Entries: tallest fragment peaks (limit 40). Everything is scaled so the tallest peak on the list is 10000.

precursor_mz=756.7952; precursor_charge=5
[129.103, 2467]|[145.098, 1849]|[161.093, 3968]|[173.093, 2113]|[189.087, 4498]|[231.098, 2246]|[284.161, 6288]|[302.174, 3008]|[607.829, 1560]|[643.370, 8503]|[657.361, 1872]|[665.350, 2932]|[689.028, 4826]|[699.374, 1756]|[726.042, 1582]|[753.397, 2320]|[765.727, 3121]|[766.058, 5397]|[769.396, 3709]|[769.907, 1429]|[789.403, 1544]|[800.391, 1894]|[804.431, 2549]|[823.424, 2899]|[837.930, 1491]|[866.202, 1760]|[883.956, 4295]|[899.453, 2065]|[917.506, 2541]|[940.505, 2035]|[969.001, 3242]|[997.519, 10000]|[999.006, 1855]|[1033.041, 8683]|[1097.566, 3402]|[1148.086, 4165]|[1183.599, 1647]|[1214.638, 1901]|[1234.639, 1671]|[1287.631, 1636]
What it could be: {"TSLLDAIRETNVTATEAGGITQHIGAYQVEHNNKK": 0.90}
Chemical formula: C161H263N49O56 | Calculated monoisotopic mass: 3778.9238 Da | Precursor mass error: +4.2 ppm | Matched intensity: 76% | Backbone bonds with an ion: 13 of 34 | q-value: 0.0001 | Precursor neutral mass: 3778.940 Da
Assigned peaks:
[129.103, 2467] <y1-H2O>|[145.098, 1849] <internal-TA-CO>|[161.093, 3968] <a2>|[173.093, 2113] <internal-TA>|[189.087, 4498] <b2>|[231.098, 2246] <internal-ET>|[284.161, 6288] <b3-H2O>|[302.174, 3008] <b3>|[607.829, 1560] <b11^2>|[643.370, 8503] <?>|[657.361, 1872] <b12^2>|[665.350, 2932] <y18^3>|[689.028, 4826] <y19^3>|[699.374, 1756] <b13-NH3^2>|[726.042, 1582] <?>|[753.397, 2320] <prec-NH3^5>|[765.727, 3121] <y21^3>|[766.058, 5397] <y21^3 isotope>|[769.396, 3709] <y6>|[769.907, 1429] <?>|[789.403, 1544] <y22^3>|[800.391, 1894] <?>|[804.431, 2549] <?>|[823.424, 2899] <?>|[837.930, 1491] <?>|[866.202, 1760] <?>|[883.956, 4295] <y15^2>|[899.453, 2065] <?>|[917.506, 2541] <?>|[940.505, 2035] <y16^2>|[969.001, 3242] <y17^2>|[997.519, 10000] <y18^2>|[999.006, 1855] <b20-NH3^2>|[1033.041, 8683] <y19^2>|[1097.566, 3402] <y20^2>|[1148.086, 4165] <y21^2>|[1183.599, 1647] <y22^2>|[1214.638, 1901] <b11>|[1234.639, 1671] <?>|[1287.631, 1636] <?>

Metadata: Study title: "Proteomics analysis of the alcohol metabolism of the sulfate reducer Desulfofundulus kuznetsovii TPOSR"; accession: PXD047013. organism=Desulfofundulus sp. TPOSR. Sample conditions: strain: TPOSR (DSM 110707); genome: GCF_011393055.1; material: cells; treatment: lactate (20 mM) as electron donor; time: mid-exponential phase. Digested with trypsin. Instrument: Orbitrap Exploris 480; fragmentation: HCD.